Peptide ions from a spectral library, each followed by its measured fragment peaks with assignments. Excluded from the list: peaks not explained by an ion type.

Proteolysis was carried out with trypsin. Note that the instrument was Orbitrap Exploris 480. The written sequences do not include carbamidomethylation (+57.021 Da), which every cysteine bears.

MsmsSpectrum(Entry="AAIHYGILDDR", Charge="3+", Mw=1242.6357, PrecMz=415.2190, peak_mz=[110.071,115.086,136.075,143.081,158.092,175.119,221.092,223.156,251.150,259.634,273.136,290.145,301.129,322.187,358.149,365.230,388.147,393.224,405.172,471.234,494.746,518.256,551.288,613.309,631.340,688.361,726.394,851.424], intensity=[83,48,21,21,9,57,4,9,27,5,10,100,19,20,6,6,6,13,62,6,25,45,3,35,5,42,12,69], assignment=["Imm-H","a2","Imm-Y","b2","y1-NH3","y1","int(YG)","int(IH-CO)","int(IH)","y4^2","int(HY-CO)","y2","int(HY)","int(AIH)","int(HYG)","a4","y3-NH3","b4","y3","int(IHYG)","y8^2","y4","y9^2","b6","y5","y6","b7","y7"])
Conf.: secure